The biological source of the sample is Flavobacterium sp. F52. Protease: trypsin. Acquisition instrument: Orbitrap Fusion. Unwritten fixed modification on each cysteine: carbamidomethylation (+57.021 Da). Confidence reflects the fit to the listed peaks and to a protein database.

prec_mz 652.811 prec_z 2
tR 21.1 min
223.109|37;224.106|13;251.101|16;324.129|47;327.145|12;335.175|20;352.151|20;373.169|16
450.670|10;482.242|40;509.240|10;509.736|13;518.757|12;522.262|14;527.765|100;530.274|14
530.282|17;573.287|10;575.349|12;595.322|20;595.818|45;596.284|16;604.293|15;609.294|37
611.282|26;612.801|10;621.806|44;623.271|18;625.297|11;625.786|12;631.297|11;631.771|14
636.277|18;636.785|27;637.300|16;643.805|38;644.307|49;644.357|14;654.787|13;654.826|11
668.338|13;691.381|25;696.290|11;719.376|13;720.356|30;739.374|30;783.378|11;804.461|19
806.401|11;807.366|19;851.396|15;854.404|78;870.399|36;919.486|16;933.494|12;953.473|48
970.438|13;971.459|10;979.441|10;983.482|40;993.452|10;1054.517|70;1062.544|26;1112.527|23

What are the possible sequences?
SYTVDKEFMGK
Posterior probability: 99%

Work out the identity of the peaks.
335.175 is y3; 482.242 is y4; 611.282 is y5; 739.374 is y6; 854.404 is y7; 953.473 is y8; 1054.517 is y9; 527.765 is y9(2+); 609.294 is y10(2+); 251.101 is b2; 352.151 is b3; 970.438 is b8; 518.757 is y9-H2O(2+); 223.109 is a2; 643.805 is p-H2O(2+); 373.169 is DKE internal; 644.307 is p-H2O(2+) iso1

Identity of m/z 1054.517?
It is y9 at m/z 1054.517: the last 9 residues (TVDKEFMGK), charge 1+.

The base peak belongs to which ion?
m/z 527.765: y9(2+), the last 9 residues (TVDKEFMGK), charge 2+.